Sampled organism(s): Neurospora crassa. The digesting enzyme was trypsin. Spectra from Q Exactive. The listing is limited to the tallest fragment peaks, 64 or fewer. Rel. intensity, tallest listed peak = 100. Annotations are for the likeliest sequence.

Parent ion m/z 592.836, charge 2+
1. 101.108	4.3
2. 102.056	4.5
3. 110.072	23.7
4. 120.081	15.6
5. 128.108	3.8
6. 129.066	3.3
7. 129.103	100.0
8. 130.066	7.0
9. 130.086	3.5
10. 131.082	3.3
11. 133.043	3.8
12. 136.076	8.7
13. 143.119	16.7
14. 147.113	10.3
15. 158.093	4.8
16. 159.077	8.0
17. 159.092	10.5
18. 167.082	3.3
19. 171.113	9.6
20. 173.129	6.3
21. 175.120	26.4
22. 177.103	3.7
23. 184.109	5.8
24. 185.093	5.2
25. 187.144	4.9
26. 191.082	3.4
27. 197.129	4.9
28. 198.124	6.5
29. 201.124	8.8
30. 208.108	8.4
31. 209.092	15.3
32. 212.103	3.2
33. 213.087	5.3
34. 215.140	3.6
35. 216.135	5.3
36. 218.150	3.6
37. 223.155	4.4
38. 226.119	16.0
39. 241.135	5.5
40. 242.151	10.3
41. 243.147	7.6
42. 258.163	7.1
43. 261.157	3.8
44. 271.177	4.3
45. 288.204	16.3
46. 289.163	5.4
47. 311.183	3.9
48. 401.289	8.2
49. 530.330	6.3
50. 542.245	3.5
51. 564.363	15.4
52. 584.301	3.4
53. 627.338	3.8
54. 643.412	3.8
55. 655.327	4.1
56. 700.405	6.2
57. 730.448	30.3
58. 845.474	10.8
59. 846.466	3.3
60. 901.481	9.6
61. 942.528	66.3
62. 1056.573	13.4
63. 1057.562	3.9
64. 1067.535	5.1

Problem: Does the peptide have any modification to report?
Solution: No modifications to list.

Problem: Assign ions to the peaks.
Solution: 175.120 = y1 +R, 288.204 = y2 +L, 401.289 = y3 +L, 530.330 = y4 +E, 643.412 = y5 +L, 730.448 = y6 +S, 845.474 = y7 +D, 942.528 = y8 +P, 1056.573 = y9 +N, 243.147 = b2 +KN, 158.093 = y1-NH3, 271.177 = y2-NH3, 226.119 = b2-NH3, 101.108 = a1, 542.245 = int(PDSLE), 655.327 = int(PDSLEL), 102.056 = immonium E

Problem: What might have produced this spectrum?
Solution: KNPDSLELLR
Chance of being right: 99%
Not ruled out: nothing close

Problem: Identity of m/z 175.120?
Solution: What appears at m/z 175.120 is y1, namely the last residue (R), charge 1+.

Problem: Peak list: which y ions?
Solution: y1, y2, y3, y4, y5, y6, y7, y8 and y9.

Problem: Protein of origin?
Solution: argininosuccinate lyase (arg-10, Q7S4I8), residues 294 to 303.

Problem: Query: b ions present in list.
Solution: b2.